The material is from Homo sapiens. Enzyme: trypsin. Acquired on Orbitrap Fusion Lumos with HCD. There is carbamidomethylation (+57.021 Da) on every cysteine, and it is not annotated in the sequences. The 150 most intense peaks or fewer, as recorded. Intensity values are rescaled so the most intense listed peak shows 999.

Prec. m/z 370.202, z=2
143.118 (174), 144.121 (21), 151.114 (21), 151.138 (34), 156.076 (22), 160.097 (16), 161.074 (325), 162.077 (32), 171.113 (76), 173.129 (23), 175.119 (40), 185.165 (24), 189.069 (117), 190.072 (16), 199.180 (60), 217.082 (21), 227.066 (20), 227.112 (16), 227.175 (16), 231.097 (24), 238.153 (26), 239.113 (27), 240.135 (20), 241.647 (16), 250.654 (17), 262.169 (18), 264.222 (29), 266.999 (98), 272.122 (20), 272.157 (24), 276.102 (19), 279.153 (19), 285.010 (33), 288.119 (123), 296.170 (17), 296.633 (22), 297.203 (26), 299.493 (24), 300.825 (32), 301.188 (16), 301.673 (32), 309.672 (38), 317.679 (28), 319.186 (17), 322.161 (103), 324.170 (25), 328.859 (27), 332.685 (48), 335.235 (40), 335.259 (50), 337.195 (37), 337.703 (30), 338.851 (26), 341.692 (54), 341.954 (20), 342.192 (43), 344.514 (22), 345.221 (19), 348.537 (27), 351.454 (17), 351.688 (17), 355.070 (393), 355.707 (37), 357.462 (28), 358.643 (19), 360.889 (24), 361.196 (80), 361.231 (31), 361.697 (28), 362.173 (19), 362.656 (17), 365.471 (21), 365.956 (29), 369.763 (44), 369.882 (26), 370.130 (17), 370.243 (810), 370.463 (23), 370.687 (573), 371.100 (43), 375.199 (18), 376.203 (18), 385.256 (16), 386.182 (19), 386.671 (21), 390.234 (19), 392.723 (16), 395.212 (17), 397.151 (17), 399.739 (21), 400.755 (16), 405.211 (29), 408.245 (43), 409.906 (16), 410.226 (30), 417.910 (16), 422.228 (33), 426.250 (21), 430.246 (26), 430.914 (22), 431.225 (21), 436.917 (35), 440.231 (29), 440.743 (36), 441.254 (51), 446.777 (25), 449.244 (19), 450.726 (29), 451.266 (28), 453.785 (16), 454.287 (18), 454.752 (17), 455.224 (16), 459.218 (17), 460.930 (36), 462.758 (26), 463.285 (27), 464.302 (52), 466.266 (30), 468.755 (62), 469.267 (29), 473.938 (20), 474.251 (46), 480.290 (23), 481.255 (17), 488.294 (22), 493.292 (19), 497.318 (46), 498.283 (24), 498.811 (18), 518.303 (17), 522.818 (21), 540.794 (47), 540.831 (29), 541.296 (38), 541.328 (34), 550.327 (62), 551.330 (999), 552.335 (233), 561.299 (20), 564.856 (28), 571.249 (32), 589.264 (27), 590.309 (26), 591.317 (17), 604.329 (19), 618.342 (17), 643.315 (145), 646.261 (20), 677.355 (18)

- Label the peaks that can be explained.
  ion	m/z
y1+	151.14
a2+	161.07
a2+ iso1	162.08
b2+	189.07
b2+ iso1	190.07
y2+	264.22
b3+	276.10
int(SEA)	288.12
y6-H2O++	332.69
y3+	335.26
y6++	341.69
y6++ iso1	342.19
parent-H2O++	361.20
parent-H2O++ iso1	361.70
y4+	464.30
y5+	551.33
y5+ iso1	552.34
b6-H2O+	571.25
b6+	589.26

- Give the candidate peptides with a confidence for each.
  1) GMSEALK(+4.03) (0.98)

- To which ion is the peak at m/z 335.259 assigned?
  m/z: 335.259 | Ion: y3+ | Description: the last 3 residues (ALK), charge 1+

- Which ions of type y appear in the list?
  y1, y2, y3, y4, y5 and y6.